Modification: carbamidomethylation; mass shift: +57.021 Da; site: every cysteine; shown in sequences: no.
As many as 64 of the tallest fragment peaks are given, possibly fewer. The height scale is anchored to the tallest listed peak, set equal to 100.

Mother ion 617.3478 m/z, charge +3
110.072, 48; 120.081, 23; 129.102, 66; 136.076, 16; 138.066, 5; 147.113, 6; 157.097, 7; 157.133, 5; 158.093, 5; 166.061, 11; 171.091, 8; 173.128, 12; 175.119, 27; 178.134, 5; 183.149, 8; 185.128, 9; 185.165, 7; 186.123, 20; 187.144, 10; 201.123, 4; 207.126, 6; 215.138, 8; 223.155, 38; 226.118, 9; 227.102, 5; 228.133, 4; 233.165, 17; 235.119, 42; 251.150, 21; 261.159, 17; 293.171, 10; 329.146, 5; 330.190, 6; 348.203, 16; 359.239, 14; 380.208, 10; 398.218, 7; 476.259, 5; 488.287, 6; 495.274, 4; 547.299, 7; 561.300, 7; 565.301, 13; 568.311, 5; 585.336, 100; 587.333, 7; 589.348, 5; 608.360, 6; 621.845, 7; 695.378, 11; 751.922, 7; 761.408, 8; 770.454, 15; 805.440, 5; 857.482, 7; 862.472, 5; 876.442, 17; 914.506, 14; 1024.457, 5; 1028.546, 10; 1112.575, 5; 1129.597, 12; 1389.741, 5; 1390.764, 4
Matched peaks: [(175.119, "y1"), (359.239, "y3"), (488.287, "y4"), (585.336, "y5"), (293.171, "y5++"), (770.454, "y7"), (857.482, "y8"), (914.506, "y9"), (1028.546, "y10"), (1129.597, "y11"), (565.301, "y11++"), (621.845, "y12++"), (1389.741, "y13"), (695.378, "y13++"), (751.922, "y14++"), (547.299, "y15+++"), (348.203, "b3"), (608.360, "b5"), (158.093, "y1-NH3"), (568.311, "y5-NH3"), (1112.575, "y11-NH3"), (330.190, "b3-H2O"), (183.149, "a2"), (157.133, "internal-LA-CO"), (185.128, "internal-LA"), (186.123, "internal-GK"), (187.144, "internal-LT-CO"), (207.126, "internal-PH-CO"), (215.138, "internal-LT"), (223.155, "internal-HI-CO"), (227.102, "internal-PE"), (233.165, "internal-IF-CO"), (235.119, "internal-PH"), (251.150, "internal-HI"), (261.159, "internal-IF"), (398.218, "internal-HIF"), (495.274, "internal-PHIF"), (110.072, "H immonium"), (120.081, "F immonium")]
Sequence: IPHIFLTNGSGKPELAR, probability 99%
Chemical formula: C84H136N24O23; Protein match: HAD-superfamily hydrolase (cut-1, V5IM63); Protein's organism: Neurospora crassa

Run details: Biological source: Neurospora crassa. Recorded for this sample: strain: FGSC 2489; genotype: wild type; medium: Vogel's salts, pre-grown on 2% sucrose; treatment: glucomannodextrins; dose: 2 mM; time: 2 minute. The peptides come from proteins digested with trypsin. What were the spectra measured on? Q Exactive.